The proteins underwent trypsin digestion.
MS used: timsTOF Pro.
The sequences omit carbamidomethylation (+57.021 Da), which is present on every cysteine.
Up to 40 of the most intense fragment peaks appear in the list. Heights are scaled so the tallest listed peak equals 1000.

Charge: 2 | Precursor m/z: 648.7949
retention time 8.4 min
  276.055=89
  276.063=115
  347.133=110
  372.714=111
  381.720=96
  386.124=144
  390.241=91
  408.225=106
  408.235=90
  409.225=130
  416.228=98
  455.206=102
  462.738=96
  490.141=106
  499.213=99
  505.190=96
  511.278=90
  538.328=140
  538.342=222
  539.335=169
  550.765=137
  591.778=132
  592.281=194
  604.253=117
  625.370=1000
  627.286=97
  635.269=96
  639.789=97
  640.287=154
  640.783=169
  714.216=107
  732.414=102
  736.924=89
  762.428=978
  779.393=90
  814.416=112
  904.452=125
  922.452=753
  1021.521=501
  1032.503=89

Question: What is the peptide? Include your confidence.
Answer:
  DCVCHSLHLR (0.99)

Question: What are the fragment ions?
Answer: [(276.063, "b2"), (347.133, "a3"), (372.714, "y6-H2O++"), (381.720, "y6++"), (408.235, "y3-NH3"), (505.190, "b8++"), (511.278, "y8++"), (538.342, "y4"), (625.370, "y5"), (639.789, "precursor-H2O++"), (640.287, "precursor-NH3++"), (640.783, "precursor-NH3++ M+1"), (762.428, "y6"), (904.452, "y7-H2O"), (922.452, "y7"), (1021.521, "y8")]

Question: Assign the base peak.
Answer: m/z 625.370: y5, the last 5 residues (SLHLR), charge 1+.